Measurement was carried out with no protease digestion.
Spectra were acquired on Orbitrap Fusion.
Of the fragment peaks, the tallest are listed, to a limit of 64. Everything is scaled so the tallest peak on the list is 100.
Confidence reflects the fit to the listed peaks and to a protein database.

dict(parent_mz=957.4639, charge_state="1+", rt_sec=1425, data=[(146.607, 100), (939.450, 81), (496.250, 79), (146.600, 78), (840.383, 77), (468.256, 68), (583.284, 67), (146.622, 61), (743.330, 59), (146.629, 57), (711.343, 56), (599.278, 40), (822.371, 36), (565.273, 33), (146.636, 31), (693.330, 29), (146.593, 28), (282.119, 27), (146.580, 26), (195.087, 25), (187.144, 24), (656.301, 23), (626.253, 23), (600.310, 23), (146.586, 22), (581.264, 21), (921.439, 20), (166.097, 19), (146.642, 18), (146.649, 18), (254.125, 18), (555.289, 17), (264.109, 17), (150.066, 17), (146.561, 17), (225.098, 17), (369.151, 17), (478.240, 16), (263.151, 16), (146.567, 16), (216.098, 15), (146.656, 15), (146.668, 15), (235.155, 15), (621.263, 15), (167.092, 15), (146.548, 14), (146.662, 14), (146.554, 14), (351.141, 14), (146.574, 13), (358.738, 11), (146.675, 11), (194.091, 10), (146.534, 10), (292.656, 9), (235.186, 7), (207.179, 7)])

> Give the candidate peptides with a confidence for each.
#1 TLSGHSQEV 99%

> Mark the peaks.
{"a2": 187.144, "SGH-H2O internal": 264.109, "SGH internal": 282.119, "SGHS internal": 369.151, "a5": 468.256, "b5-H2O": 478.240, "b5": 496.250, "a6": 555.289, "b6-H2O": 565.273, "y5-H2O": 581.264, "b6": 583.284, "y5": 599.278, "y6": 656.301, "b7-H2O": 693.330, "b7": 711.343, "y7": 743.330, "b8-H2O": 822.371, "b8": 840.383, "prec-H2O": 939.450}

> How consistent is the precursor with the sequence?
The error is +0.3 ppm, given a calculated m/z of 957.4636.

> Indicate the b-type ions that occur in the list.
b5, b6, b7 and b8.